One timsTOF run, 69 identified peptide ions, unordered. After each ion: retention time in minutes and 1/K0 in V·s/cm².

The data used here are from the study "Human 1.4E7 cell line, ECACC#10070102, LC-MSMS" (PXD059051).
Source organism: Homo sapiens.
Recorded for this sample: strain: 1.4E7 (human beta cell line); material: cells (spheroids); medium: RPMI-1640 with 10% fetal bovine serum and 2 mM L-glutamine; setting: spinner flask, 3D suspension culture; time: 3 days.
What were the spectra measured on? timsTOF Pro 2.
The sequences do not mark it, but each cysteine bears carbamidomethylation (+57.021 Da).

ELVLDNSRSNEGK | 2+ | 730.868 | 11.0 min | 0.984
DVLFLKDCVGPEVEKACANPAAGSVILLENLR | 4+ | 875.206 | 42.0 min | 1.093
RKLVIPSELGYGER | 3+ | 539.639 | 22.0 min | 0.795
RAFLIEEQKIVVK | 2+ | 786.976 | 24.1 min | 1.054
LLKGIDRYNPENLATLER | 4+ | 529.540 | 29.4 min | 0.852
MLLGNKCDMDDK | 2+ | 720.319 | 14.2 min | 0.977
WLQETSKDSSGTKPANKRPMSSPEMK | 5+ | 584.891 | 10.2 min | 0.879
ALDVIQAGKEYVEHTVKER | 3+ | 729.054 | 32.3 min | 0.976
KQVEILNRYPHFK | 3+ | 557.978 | 18.2 min | 0.823
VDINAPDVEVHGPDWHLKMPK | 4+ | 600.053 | 30.4 min | 0.860
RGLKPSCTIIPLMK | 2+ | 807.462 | 25.7 min | 1.077
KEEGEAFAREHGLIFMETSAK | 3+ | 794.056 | 27.2 min | 0.935
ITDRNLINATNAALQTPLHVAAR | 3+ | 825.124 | 33.0 min | 1.083
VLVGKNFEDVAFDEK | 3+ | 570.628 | 29.0 min | 0.844
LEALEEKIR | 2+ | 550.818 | 16.3 min | 0.875
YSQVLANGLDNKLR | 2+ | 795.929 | 22.7 min | 1.107
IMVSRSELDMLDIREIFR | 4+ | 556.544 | 40.8 min | 0.790
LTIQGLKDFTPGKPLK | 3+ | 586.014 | 30.2 min | 0.861
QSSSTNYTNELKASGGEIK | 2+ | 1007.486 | 17.6 min | 1.133
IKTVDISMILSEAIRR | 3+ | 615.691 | 40.9 min | 0.893
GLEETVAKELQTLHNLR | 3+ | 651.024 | 39.4 min | 0.884
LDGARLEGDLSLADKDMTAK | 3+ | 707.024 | 29.0 min | 0.966
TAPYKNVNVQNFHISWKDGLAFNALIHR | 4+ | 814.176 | 36.0 min | 1.007
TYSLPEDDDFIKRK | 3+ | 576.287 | 23.0 min | 0.783
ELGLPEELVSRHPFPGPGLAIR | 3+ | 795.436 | 37.0 min | 0.972
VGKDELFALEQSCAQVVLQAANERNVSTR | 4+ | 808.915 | 38.2 min | 0.964
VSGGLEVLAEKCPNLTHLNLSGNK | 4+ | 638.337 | 33.2 min | 0.919
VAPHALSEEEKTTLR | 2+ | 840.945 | 12.2 min | 1.103
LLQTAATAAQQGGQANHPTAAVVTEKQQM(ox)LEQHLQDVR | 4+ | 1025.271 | 26.6 min | 1.163
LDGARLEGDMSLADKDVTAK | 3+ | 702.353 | 24.3 min | 0.959
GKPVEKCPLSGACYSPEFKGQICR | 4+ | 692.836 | 19.5 min | 0.943
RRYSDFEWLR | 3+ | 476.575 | 25.5 min | 0.770
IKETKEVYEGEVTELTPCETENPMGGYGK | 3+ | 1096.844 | 26.7 min | 1.055
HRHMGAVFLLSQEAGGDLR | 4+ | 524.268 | 27.2 min | 0.767
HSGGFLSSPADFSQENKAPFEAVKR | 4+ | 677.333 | 27.0 min | 0.923
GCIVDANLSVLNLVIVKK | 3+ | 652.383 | 41.5 min | 0.910
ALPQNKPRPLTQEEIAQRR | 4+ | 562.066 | 12.3 min | 0.853
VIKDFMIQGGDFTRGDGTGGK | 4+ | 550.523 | 26.5 min | 0.872
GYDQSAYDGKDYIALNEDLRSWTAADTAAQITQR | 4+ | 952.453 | 37.4 min | 1.122
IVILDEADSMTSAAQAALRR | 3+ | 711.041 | 37.6 min | 0.970
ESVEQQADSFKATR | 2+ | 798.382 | 15.1 min | 1.003
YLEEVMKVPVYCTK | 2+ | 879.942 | 29.7 min | 1.132
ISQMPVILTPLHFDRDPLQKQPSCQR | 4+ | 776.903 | 34.3 min | 0.998
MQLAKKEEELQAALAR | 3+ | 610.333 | 25.1 min | 0.866
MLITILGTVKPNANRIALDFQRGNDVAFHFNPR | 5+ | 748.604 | 38.6 min | 0.999
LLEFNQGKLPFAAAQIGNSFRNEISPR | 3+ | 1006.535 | 39.0 min | 1.199
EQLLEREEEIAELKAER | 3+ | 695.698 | 27.3 min | 0.940
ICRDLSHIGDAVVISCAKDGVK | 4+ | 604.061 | 25.5 min | 0.910
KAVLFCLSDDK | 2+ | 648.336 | 24.7 min | 0.948
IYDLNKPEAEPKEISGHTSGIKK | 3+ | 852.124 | 14.3 min | 1.007
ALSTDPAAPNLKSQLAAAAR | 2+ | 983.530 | 25.7 min | 1.152
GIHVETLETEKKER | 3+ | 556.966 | 10.5 min | 0.839
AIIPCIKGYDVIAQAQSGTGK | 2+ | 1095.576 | 33.3 min | 1.227
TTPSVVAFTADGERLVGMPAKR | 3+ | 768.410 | 32.9 min | 1.000
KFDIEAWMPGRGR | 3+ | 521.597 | 32.6 min | 0.815
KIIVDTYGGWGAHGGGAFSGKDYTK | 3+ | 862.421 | 23.9 min | 1.082
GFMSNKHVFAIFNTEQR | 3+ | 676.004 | 31.2 min | 0.883
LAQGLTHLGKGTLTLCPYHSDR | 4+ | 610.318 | 24.9 min | 0.904
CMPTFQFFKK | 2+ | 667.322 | 32.2 min | 0.954
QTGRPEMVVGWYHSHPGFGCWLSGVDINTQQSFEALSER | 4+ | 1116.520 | 39.5 min | 1.092
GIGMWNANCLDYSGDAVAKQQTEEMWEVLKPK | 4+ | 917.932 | 40.6 min | 1.098
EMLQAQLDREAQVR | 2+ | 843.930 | 21.1 min | 1.100
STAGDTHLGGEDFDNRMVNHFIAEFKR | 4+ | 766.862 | 35.0 min | 0.953
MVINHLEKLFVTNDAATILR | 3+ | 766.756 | 37.3 min | 1.011
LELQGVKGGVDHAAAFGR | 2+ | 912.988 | 22.1 min | 1.146
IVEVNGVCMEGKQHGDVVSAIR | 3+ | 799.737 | 23.0 min | 1.019
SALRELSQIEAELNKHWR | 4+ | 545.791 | 36.9 min | 0.781
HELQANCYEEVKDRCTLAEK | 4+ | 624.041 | 14.6 min | 0.856
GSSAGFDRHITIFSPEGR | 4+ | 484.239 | 25.6 min | 0.803